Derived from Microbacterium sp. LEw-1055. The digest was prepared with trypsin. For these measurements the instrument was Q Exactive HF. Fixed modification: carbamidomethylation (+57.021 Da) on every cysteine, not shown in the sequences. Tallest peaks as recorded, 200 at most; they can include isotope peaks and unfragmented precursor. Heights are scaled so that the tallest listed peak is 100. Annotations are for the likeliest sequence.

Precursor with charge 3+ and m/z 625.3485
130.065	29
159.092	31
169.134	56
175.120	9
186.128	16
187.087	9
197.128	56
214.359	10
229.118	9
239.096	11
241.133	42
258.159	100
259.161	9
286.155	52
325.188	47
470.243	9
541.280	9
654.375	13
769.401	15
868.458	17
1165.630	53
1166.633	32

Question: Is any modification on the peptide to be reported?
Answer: No modification to report.

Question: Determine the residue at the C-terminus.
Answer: Arginine [R].

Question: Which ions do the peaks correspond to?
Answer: y1 175.120; y4 470.243; y5 541.280; y6 654.375; y7 769.401; y8 868.458; y11 1165.630; b2 286.155; a2 258.159; int VP-CO 169.134; int VP 197.128; int DL 229.118; int PVQ 325.188; immonium W 159.092; a2 13C 259.161; y11 13C 1166.633

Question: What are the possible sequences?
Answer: WVVPVQPSIVDLAASHR, 99%

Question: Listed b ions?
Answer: b2.

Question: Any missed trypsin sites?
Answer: No, none.